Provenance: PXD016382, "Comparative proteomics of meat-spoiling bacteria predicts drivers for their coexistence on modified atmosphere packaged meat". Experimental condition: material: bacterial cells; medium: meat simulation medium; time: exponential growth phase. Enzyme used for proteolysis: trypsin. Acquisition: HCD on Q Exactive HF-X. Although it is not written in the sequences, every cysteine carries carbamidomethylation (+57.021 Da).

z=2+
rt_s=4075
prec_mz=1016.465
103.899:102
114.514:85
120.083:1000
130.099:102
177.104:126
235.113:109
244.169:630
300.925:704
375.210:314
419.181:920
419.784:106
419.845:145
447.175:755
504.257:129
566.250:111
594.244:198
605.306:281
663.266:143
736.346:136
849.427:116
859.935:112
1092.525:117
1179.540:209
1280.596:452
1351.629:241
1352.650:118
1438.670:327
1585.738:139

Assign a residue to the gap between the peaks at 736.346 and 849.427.
The gap comes to 113.081. The residue that fits is leucine or isoleucine (L/I), residue mass 113.084.

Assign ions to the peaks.
244.169 y2
375.210 y3
504.257 y4
605.306 y5
736.346 y6
849.427 y7
1092.525 y9
1179.540 y10
1280.596 y11
1351.629 y12
1438.670 y13
1585.738 y14
447.175 b4
594.244 b5
663.266 b6-18
419.181 a4
566.250 a5
120.083 imm F

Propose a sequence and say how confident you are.
[-17.0265]-QMGFFSATSNEIMTEMPK (prob. 99%)

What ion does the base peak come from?
It is imm F at m/z 120.083: the immonium ion of phenylalanine.

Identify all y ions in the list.
y2, y3, y4, y5, y6, y7, y9, y10, y11, y12, y13 and y14.